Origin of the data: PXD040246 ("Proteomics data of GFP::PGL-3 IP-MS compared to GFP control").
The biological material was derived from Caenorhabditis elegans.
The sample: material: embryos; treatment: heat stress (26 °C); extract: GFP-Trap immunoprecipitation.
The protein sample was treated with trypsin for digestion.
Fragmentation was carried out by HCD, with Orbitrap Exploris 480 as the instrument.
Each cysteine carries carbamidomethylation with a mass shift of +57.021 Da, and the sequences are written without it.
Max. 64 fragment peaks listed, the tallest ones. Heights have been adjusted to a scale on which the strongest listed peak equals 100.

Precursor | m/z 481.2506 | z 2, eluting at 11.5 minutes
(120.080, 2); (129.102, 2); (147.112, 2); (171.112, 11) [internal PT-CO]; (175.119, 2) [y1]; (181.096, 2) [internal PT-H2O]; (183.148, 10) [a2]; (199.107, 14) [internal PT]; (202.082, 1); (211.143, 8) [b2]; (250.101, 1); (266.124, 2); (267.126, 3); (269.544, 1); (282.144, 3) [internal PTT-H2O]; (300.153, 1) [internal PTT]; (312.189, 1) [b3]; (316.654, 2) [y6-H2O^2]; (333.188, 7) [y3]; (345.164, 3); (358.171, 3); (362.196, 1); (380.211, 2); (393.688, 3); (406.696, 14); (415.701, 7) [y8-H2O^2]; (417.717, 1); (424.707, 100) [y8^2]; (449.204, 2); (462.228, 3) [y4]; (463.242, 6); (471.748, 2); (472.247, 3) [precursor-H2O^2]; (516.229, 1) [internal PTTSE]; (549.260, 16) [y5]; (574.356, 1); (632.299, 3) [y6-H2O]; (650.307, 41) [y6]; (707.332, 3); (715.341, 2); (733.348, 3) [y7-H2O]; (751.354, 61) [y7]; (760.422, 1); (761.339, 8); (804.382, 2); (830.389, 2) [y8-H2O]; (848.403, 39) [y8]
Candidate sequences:
1. IPTTSEGTR, almost certain, 99%
Elemental formula: C39H68N12O16; Precursor mass error: -1.0 ppm; Bond coverage: 7 of 8; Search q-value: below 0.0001; Protein match: Serine/threonine-protein phosphatase 6 regulatory subunit (saps-1, B2D6K9); Protein positions: 174-182; Order not shown by the fragments: G7-T8